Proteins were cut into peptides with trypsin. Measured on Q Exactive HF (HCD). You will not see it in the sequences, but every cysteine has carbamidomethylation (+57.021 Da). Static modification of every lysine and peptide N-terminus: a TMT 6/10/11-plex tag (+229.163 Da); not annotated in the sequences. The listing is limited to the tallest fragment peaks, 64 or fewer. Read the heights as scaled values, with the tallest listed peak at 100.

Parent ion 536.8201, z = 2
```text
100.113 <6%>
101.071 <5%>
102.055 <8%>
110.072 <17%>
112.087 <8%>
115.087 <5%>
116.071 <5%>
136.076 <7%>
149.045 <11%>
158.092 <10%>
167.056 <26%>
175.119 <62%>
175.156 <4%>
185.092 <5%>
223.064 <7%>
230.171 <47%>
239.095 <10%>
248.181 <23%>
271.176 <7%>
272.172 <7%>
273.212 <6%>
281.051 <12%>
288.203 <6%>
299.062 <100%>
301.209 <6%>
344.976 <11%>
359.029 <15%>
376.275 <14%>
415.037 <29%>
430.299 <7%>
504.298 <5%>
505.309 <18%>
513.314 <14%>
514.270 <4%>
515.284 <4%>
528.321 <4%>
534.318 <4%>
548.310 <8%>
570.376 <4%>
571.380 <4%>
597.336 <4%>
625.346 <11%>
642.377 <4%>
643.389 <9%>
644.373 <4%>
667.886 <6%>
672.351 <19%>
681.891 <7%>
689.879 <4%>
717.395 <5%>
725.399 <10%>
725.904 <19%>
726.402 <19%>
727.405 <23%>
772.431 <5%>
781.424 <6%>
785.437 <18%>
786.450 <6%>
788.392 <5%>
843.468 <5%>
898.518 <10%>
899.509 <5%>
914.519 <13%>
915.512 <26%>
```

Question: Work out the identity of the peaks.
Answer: 175.119 -> y1 +R, 288.203 -> y2 +L, 643.389 -> y6, 772.431 -> y7 +E, 301.209 -> b1 +A, 672.351 -> b5, 785.437 -> b6 +I, 898.518 -> b7 +L, 158.092 -> y1-17, 271.176 -> y2-17, 273.212 -> a1, 101.071 -> imm(Q), 102.055 -> imm(E), 112.087 -> imm(R-17), 230.171 -> intact tag

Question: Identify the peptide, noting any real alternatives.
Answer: AEGGQILR (strong)